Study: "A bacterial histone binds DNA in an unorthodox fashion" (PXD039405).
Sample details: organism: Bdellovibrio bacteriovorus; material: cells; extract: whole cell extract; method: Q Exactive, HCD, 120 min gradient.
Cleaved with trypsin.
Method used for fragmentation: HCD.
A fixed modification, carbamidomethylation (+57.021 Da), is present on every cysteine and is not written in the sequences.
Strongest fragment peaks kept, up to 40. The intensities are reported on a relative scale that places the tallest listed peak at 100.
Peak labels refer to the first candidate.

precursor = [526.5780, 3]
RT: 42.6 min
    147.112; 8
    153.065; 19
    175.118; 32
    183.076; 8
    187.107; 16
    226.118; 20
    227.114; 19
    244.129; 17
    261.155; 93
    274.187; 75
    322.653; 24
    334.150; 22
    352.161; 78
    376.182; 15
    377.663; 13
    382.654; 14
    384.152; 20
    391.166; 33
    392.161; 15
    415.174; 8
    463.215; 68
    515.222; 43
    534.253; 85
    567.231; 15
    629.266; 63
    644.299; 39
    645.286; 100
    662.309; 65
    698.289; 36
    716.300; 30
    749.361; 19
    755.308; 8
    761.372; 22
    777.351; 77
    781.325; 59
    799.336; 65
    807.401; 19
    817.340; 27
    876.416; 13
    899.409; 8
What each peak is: 147.112: y1, 261.155: y2, 376.182: y3, 463.215: y4, 534.253: y5, 662.309: y6, 761.372: y7, 352.161: b3, 515.222: b4, 629.266: b5, 716.300: b6, 817.340: b7, 244.129: y2-NH3, 644.299: y6-H2O, 645.286: y6-NH3, 322.653: y6-H2O++, 334.150: b3-H2O, 698.289: b6-H2O, 799.336: b7-H2O, 187.107: a2, 415.174: internal-HYN
Top candidate: DVHYNSTVQASDNK
Match probability: 99%
Runners-up: none found
Elemental formula: C65H100N20O26
Calculated monoisotopic mass: 1576.7118 Da
Mass error: +0.3 ppm
Matched intensity: 66%
Bonds covered: 11 of 13
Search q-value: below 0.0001
Protein: VWFA domain-containing protein (Bd0625, Q6MQ58)
Residues: 72-85
Organism: Bdellovibrio bacteriovorus
Precursor neutral mass: 1576.712 Da